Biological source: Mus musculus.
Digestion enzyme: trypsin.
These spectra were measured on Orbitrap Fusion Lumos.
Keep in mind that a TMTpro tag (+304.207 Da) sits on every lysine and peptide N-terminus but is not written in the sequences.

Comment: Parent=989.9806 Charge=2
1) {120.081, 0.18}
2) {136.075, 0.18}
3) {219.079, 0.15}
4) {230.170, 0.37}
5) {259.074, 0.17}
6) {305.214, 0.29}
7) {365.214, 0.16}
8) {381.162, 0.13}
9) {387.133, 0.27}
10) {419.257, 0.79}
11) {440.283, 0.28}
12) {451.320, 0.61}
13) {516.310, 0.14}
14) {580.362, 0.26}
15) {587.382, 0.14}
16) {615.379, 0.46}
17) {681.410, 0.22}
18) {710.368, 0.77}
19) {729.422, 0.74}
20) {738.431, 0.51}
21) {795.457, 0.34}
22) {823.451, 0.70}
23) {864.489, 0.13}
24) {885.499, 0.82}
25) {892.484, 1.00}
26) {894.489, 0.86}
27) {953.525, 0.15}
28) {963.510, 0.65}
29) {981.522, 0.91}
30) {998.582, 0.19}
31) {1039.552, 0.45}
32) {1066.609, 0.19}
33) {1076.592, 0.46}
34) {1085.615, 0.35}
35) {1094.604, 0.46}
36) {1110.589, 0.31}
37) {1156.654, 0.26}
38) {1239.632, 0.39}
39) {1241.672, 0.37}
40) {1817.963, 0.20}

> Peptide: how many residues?
It has 14 residues.

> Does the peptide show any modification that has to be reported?
Yes, as follows: oxidation on M12.

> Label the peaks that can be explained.
419.257	b_1
516.310	b_2
615.379	b_3
729.422	b_4
892.484	b_5
1039.552	b_6
1110.589	b_7
1239.632	b_8
587.382	a_3
864.489	a_5
120.081	imm(F)
136.075	imm(Y)
305.214	tag ion

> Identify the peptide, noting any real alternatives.
#1 NPVNYFAEVEQM(+15.99)AF (near certain)

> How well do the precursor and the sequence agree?
Calculated m/z: 989.9806; error: 0.0 ppm.

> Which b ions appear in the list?
b1, b2, b3, b4, b5, b6, b7 and b8.

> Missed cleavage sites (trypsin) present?
Missed sites: 0.

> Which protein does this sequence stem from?
Catalase (Cat, P24270), residues 321 to 334.